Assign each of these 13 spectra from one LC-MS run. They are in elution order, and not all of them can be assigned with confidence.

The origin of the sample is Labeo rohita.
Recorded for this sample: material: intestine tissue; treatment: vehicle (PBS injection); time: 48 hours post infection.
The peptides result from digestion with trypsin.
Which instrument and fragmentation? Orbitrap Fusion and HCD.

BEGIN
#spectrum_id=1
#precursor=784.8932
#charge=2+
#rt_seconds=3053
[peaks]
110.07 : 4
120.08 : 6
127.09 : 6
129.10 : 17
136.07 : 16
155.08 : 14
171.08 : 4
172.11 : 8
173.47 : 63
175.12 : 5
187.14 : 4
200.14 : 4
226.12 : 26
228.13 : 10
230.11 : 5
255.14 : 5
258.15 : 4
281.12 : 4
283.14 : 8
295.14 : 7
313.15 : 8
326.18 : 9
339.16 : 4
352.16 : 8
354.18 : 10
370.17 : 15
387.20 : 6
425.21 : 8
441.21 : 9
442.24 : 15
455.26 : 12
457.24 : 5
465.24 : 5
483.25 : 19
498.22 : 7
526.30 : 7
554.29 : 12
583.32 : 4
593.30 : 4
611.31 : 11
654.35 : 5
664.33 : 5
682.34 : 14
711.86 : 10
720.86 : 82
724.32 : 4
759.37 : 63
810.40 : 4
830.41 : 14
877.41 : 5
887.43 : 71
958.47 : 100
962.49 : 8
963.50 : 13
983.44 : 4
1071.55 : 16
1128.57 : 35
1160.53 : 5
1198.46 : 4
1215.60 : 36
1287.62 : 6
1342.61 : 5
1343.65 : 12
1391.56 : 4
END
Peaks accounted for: 175.12 = y1, 442.24 = y4, 759.37 = y7, 830.41 = y8, 887.43 = y9, 958.47 = y10, 1071.55 = y11, 1128.57 = y12, 1215.60 = y13, 1343.65 = y15, 720.86 = y16(2+), 226.12 = b3, 283.14 = b4, 354.18 = b5, 441.21 = b6, 498.22 = b7, 611.31 = b8, 682.34 = b9, 810.40 = b11, 255.14 = y2-17, 425.21 = y4-17, 711.86 = y16-18(2+), 593.30 = b8-18, 664.33 = b9-18, 326.18 = a5, 583.32 = a8, 654.35 = a9, 127.09 = int(PG-28), 155.08 = int(PG), 171.08 = int(P(+15.99)G), 313.15 = int(PGAS), 370.17 = int(PGASG), 483.25 = int(PGASGI), 120.08 = imm F
First choice: GAPGASGIAGAP(+15.99)GFP(+15.99)GPR
Probability correct: 70%
Alternatives: none of these (30%)

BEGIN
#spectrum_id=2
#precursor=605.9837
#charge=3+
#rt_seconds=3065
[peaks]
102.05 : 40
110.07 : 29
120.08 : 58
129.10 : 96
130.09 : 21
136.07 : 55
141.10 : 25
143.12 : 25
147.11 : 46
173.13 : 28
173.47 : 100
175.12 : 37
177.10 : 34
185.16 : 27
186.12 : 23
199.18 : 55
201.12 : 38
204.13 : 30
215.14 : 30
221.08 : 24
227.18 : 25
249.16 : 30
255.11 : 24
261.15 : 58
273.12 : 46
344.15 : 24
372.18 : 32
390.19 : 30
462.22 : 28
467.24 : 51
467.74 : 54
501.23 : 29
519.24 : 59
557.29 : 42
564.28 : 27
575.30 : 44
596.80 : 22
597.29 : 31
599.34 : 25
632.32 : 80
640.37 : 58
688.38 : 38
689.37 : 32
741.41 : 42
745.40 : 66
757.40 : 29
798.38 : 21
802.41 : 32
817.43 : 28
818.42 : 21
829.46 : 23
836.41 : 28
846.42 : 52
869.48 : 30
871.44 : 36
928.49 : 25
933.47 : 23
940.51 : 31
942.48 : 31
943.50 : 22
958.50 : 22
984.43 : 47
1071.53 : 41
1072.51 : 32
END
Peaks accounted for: 147.11 = y1, 204.13 = y2, 390.19 = y3, 519.24 = y4, 632.32 = y5, 745.40 = y6, 599.34 = b5, 757.40 = b7, 871.44 = b8, 942.48 = b9, 1071.53 = b10, 129.10 = y1-18, 130.09 = y1-17, 186.12 = y2-18, 372.18 = y3-18, 501.23 = y4-18, 798.38 = b14-17(2+), 255.11 = int(TGN-18), 273.12 = int(TGN), 344.15 = int(TGNA), 102.05 = imm E
First choice: KLEEVTGNAELLEE(+57.02)GK
Probability correct: 70%
Alternatives: none of these (30%)

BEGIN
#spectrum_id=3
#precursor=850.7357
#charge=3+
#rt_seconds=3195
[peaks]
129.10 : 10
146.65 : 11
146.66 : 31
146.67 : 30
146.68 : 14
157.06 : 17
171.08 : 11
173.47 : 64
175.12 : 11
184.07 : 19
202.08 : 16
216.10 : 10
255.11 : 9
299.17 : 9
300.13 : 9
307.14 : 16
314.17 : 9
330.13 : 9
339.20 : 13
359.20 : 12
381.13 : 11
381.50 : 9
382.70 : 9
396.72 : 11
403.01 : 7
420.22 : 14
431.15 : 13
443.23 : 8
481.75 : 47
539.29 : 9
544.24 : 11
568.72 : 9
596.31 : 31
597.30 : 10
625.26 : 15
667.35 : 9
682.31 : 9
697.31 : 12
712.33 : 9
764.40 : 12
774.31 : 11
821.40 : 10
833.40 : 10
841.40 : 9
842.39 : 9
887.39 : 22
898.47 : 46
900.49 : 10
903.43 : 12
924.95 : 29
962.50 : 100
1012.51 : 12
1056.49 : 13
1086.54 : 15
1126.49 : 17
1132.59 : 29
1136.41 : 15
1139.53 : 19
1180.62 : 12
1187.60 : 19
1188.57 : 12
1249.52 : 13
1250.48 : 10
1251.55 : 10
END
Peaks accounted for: 175.12 = y1, 359.20 = y3, 898.47 = y9, 1086.54 = y11, 1187.60 = y12, 764.40 = y15(2+), 1136.41 = b10, 568.72 = b10(2+), 1249.52 = b11, 625.26 = b11(2+)
First choice: SRVDC(+57.02)DSDSNLITSTPTGGNLPSR selected as M+1
Probability correct: 90%
Modified residues: carbamidomethylation on C5
Formula: C101H169N33O42S
Residues the ladder does not order: S1-S9, S14-T15, P16-L21, P22-S23

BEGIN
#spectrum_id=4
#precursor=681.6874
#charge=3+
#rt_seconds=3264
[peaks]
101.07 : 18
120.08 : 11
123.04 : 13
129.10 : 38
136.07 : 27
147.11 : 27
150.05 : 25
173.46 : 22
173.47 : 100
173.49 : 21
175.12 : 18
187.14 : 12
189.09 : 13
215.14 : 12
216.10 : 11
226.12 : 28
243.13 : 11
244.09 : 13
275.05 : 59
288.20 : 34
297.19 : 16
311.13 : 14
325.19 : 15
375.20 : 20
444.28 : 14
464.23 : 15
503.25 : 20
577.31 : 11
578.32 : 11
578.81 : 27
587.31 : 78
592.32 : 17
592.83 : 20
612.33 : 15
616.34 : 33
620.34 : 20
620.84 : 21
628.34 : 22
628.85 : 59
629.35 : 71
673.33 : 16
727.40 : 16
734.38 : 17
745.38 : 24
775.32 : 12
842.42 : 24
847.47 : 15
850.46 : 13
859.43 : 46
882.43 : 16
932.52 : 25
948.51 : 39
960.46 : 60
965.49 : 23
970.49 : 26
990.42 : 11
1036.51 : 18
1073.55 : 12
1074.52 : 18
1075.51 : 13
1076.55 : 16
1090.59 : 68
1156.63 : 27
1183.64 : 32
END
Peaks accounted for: no ion series assigned
First choice: no peptide assigned

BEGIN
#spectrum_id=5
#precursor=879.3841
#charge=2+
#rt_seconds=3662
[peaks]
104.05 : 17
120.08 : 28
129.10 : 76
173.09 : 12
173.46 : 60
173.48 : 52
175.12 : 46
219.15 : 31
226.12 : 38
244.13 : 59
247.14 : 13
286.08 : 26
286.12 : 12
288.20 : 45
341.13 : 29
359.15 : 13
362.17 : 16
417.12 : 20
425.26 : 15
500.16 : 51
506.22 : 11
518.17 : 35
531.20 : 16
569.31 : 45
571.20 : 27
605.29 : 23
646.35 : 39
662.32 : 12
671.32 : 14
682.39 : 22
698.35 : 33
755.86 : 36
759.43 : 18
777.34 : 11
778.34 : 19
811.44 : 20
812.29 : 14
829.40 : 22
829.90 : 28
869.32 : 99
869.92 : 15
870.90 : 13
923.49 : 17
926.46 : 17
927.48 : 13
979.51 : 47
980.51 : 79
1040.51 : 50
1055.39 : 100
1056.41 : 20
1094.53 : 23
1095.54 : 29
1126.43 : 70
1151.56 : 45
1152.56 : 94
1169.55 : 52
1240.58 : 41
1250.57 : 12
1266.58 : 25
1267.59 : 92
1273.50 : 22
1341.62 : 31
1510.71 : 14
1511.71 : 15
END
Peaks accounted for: 175.12 = y1, 288.20 = y2, 425.26 = y3, 569.31 = y5, 682.39 = y6, 811.44 = y7, 926.46 = y8, 1040.51 = y9, 1169.55 = y10, 1240.58 = y11, 1341.62 = y12, 671.32 = y12(2+), 286.08 = b3, 417.12 = b4, 518.17 = b5, 662.32 = y12-18(2+), 500.16 = b5-18, 571.20 = b6-18, 104.05 = imm M
First choice: C(+39.99)AAMTAENDEIGSHIR
Probability correct: 70%
Alternatives: none of these (30%)

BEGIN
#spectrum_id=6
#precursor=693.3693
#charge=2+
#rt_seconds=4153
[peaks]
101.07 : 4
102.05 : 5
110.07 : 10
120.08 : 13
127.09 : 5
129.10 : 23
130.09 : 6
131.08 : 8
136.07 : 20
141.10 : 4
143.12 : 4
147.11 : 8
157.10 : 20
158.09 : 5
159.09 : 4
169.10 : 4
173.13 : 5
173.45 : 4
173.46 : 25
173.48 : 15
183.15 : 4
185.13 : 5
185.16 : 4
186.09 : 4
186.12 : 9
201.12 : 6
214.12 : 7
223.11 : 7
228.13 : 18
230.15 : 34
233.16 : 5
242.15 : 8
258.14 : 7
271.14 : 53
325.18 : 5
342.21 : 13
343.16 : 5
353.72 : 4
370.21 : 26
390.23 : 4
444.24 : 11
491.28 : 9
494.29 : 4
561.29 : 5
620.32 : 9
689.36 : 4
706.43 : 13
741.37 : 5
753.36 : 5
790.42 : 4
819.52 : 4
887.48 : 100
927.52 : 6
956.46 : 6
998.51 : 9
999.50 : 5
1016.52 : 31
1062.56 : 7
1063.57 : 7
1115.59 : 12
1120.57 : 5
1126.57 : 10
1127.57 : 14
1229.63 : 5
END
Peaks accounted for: 147.11 = y1, 390.23 = y4, 491.28 = y5, 620.32 = y6, 790.42 = y8, 887.48 = y9, 444.24 = y9(2+), 1016.52 = y10, 1115.59 = y11, 1229.63 = y12, 157.10 = b1, 271.14 = b2, 370.21 = b3, 130.09 = y1-17, 998.51 = y10-18, 999.50 = y10-17, 129.10 = a1, 342.21 = a3, 141.10 = int(PA-28), 169.10 = int(PA), 186.12 = int(NV-28), 214.12 = int(NV), 343.16 = int(NVE), 102.05 = imm E
First choice: (+43.01)-LNVEPAVETSGVK
Probability correct: 85%
Alternatives: none of these (15%)
Modified residues: carbamylation on the N-terminus
Formula: C59H100N16O22
Precursor mass error: +3.1 ppm
Residues the ladder does not order: A6-V7, S10-V12

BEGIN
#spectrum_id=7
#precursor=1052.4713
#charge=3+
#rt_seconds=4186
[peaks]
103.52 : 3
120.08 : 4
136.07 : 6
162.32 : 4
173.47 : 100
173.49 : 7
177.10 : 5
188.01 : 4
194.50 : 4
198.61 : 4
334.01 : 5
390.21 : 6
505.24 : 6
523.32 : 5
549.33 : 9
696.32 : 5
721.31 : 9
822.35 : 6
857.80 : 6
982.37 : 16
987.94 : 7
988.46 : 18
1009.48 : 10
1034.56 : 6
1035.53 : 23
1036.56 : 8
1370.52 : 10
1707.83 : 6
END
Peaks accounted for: 390.21 = y3, 505.24 = y4, 721.31 = y6, 822.35 = y7, 982.37 = y8, 1370.52 = y11, 523.32 = b6, 136.07 = imm Y
First choice: LVGGPVSGDPSQTIQGQYC(+57.02)DIC(+57.02)TSEDTNR selected as M+1
Probability correct: 50%
Alternatives: LVGGPVSGDPSQTIQ(+0.98)GQYC(+57.02)DIC(+57.02)TSEDTNR (10%); LVGGPVSGDPSQ(+0.98)TIQGQYC(+57.02)DIC(+57.02)TSEDTNR (10%); LVGGPVSGDPSQTIQGQ(+0.98)YC(+57.02)DIC(+57.02)TSEDTNR (10%)
Deamidation and a 13C precursor both add about 1 Da.

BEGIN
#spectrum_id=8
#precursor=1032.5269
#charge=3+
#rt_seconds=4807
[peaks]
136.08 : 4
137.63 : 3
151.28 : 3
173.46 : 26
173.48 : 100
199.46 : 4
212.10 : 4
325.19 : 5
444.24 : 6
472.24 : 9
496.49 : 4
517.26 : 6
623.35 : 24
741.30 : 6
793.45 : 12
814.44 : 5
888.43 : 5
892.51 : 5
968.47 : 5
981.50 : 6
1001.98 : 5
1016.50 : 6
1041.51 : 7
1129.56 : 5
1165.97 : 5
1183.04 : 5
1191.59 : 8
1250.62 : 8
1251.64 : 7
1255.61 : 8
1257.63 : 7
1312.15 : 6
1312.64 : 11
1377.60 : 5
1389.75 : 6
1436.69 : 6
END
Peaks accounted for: 623.35 = y5, 793.45 = y7, 892.51 = y8, 1389.75 = y13, 1041.51 = y19(2+), 1255.61 = y23(2+), 1312.15 = y24(2+), 472.24 = b5, 325.19 = b4-18, 444.24 = a5, 1312.64 = y24(2+) isotope
First choice: LGTAEIEDALDEHPDVPETAVVGIPHEIK selected as M+1
Probability correct: 60%
Alternatives: none of these (40%)

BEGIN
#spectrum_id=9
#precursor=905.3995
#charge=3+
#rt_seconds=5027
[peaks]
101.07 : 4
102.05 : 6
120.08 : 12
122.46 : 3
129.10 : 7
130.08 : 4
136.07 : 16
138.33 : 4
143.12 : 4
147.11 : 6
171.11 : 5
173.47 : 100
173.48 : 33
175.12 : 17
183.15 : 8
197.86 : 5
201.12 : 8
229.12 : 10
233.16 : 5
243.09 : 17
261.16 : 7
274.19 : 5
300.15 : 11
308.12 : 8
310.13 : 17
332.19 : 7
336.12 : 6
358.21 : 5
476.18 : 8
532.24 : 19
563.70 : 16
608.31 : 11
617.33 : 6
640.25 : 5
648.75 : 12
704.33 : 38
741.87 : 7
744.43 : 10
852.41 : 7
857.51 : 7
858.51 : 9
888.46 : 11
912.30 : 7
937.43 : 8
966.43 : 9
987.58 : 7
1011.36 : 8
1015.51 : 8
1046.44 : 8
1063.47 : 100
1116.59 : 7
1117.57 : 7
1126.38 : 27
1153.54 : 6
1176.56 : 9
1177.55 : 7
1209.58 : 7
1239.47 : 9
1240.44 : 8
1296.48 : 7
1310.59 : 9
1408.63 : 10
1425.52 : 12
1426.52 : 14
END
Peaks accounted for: 175.12 = y1, 608.31 = y5, 966.43 = y8, 1063.47 = y9, 532.24 = y9(2+), 1176.56 = y10, 852.41 = y15(2+), 912.30 = b8, 1011.36 = b9, 1126.38 = b10, 563.70 = b10(2+), 1239.47 = b11, 1296.48 = b12, 648.75 = b12(2+), 1425.52 = b13, 1046.44 = y9-17, 300.15 = int(LGE), 101.07 = imm Q, 102.05 = imm E, 120.08 = imm F, 1426.52 = b13 isotope
First choice: N(+0.98)GQDHDEDVDLGELLPNEDGTFQR
Probability correct: 80%
Alternatives: none of these (20%)

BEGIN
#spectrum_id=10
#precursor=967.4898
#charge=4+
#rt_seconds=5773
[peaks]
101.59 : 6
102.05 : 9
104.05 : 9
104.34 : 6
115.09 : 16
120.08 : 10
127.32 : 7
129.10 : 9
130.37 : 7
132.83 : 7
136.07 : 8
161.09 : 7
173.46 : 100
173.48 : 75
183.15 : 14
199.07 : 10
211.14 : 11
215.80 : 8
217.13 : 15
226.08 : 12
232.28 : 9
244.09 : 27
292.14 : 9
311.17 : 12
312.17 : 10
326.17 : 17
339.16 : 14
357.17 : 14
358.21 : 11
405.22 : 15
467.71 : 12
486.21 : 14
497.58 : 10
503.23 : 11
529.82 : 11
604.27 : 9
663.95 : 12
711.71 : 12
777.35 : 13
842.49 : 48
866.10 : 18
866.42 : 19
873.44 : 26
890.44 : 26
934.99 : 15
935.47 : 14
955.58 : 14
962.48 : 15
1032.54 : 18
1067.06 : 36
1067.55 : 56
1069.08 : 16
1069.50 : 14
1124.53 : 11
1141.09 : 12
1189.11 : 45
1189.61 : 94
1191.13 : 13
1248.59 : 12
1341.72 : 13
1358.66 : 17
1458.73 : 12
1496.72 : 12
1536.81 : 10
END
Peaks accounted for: 842.49 = y7, 955.58 = y8, 1067.06 = y19(2+), 711.71 = y19(3+), 1189.11 = y21(2+), 244.09 = b2, 357.17 = b3, 486.21 = b4, 777.35 = b7, 890.44 = b8, 1358.66 = b13, 129.10 = y1-18, 226.08 = b2-18, 339.16 = b3-18, 102.05 = a1, 292.14 = int(PGH), 326.17 = int(PVE), 358.21 = int(FPI), 405.22 = int(PGHI), 604.27 = int(PIFMD), 104.05 = imm M, 120.08 = imm F, 1067.55 = y19(2+) isotope, 1189.61 = y21(2+) isotope
First choice: ENIEPGHIPGSINMPFPIFMDSTSGLELPVEELKK selected as M+1
Probability correct: 85%
Alternatives: none of these (15%)
Modified residues: none
Formula: C174H273N41O54S2
Residues the ladder does not order: E1-N2, P5-H7, P9-N13, P15-F16, P17-E27, P29-K35

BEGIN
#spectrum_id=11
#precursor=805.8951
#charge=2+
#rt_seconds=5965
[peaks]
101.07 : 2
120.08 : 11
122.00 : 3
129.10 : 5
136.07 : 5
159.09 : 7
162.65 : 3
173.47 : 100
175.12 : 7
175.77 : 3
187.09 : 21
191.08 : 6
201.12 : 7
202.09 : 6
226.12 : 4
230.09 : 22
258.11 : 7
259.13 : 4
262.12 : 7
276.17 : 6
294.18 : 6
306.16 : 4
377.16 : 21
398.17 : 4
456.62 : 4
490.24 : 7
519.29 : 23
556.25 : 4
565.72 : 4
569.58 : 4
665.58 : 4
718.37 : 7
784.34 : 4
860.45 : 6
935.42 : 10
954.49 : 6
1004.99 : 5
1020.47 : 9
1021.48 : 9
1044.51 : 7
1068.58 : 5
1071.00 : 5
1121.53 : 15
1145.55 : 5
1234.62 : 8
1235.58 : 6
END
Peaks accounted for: 294.18 = y2, 519.29 = y4, 860.45 = y7, 1020.47 = y8, 1121.53 = y9, 1234.62 = y10, 230.09 = b1, 377.16 = b2, 490.24 = b3, 129.10 = y1-18, 276.17 = y2-18, 202.09 = a1, 101.07 = imm Q, 120.08 = imm F, 159.09 = imm W, 1021.48 = y8 isotope
First choice: (+43.01)-WFLTC(+57.02)VNQPQFK
Probability correct: 90%
Modified residues: carbamylation on the N-terminus and carbamidomethylation on C5
Formula: C75H107N19O19S
Precursor mass error: +2.8 ppm
Residues the ladder does not order: V6-Q8, P9-Q10, F11-K12

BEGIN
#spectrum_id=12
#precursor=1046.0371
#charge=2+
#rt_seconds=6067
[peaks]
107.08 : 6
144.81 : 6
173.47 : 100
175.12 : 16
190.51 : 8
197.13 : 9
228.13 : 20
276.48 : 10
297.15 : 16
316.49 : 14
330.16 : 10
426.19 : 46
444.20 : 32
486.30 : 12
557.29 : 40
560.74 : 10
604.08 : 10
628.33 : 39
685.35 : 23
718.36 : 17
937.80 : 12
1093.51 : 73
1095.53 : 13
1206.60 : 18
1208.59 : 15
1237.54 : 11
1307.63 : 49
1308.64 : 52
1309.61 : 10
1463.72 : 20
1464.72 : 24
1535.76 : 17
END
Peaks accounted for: 175.12 = y1, 718.36 = y6, 1093.51 = y9, 1206.60 = y10, 1307.63 = y11, 1463.72 = y13, 228.13 = b2, 444.20 = b4, 557.29 = b5, 628.33 = b6, 685.35 = b7, 297.15 = b3-18, 426.19 = b4-18, 330.16 = int(ISE), 1308.64 = y11 isotope, 1464.72 = y13 isotope
First choice: (+43.01)-AISELAGVTLPYDTVDEVR
Probability correct: 90%
Modified residues: carbamylation on the N-terminus
Formula: C91H147N23O33
Precursor mass error: +3.1 ppm
Residues the ladder does not order: A1-I2, S3-E4, P11-D13, T14-V18

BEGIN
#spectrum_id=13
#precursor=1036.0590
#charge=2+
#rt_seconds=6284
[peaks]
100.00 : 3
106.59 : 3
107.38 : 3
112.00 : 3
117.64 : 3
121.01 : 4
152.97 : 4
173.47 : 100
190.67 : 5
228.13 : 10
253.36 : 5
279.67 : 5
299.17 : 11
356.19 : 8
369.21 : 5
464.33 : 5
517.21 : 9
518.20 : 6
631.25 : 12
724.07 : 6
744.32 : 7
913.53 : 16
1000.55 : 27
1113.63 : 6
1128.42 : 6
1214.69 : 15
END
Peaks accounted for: 913.53 = y9, 1000.55 = y10, 1214.69 = y12, 228.13 = b2, 299.17 = b3, 356.19 = b4, 631.25 = b6, 744.32 = b7
First choice: (+43.01)-ALAGC(+57.02)DLLTISPGLLGELSK
Probability correct: 40%
Alternatives: none of these (60%)